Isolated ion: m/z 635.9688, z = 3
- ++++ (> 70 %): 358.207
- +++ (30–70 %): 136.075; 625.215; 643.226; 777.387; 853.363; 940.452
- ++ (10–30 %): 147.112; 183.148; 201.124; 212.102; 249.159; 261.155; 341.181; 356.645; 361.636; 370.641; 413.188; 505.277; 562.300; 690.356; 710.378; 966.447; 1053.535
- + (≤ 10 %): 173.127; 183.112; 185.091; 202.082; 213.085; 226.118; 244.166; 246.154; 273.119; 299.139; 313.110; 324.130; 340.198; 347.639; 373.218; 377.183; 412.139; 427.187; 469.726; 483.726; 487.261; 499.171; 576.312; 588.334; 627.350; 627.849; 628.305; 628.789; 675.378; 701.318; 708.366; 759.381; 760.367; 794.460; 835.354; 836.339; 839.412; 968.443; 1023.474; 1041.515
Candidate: C[Carbamidomethyl]GGHSGSPILYSNAFPNK (prob. 99%)
Chemical formula: C83H124N24O26S | Protein: Protein DOP1A (DOP1A, Q5JWR5) | Protein positions: 2415-2432 | Species: Homo sapiens | Neutral mass: 1904.885 Da
Peaks accounted for: [(136.08, "Imm-Y"), (147.11, "y1+"), (185.09, "int SP"), (202.08, "int SN"), (212.10, "int PN"), (261.16, "y2+"), (273.12, "int SNA"), (313.11, "b7-H2O++"), (340.20, "y3-H2O+"), (341.18, "y3-NH3+"), (358.21, "y3+"), (361.64, "b8-H2O++"), (370.64, "b8++"), (412.14, "b4+"), (427.19, "b9++"), (483.73, "b10++"), (487.26, "y4-H2O+"), (499.17, "b5+"), (505.28, "y4+"), (576.31, "y5+"), (625.22, "b7-H2O+"), (643.23, "b7+"), (690.36, "y6+"), (701.32, "b14++"), (759.38, "y7-H2O+"), (760.37, "y7-NH3+"), (777.39, "y7+"), (835.35, "b9-H2O+"), (853.36, "b9+"), (940.45, "y8+"), (966.45, "b10+"), (1053.54, "y9+")]

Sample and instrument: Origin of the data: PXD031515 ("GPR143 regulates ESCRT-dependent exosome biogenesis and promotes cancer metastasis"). Source species: Homo sapiens. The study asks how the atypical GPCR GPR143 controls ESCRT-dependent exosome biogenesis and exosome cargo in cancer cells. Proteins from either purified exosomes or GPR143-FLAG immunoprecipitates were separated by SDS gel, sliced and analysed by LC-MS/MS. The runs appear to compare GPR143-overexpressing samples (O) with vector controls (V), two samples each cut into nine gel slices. MS instrument: Q Exactive.